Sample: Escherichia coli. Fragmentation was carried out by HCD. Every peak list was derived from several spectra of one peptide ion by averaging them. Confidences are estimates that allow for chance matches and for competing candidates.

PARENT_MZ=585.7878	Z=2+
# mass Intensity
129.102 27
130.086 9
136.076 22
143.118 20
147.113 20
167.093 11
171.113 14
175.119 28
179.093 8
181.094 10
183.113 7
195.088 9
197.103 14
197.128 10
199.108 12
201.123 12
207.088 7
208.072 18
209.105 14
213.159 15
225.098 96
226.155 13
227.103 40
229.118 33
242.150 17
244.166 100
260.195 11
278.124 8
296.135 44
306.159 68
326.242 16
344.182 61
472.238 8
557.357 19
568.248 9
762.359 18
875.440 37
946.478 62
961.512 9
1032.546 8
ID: SHALNLNDMR
Estimated confidence: confident, 99%
Theoretical neutral mass: 1169.5611 Da; Intensity explained: 40%; Bonds covered: 5 of 9; Protein match: L-arabinose isomerase (araA, P08202); Position in protein: 454-463; Taxon: Escherichia coli; Order not fixed by the main ion series: S1-H2, N5-D8
Peak labels: 175.119: y1 +R; 306.159: y2 +M; 762.359: y6; 875.440: y7 +L; 946.478: y8 +A; 225.098: b2 +SH; 296.135: b3 +A; 207.088: b2-H2O; 278.124: b3-H2O; 197.103: a2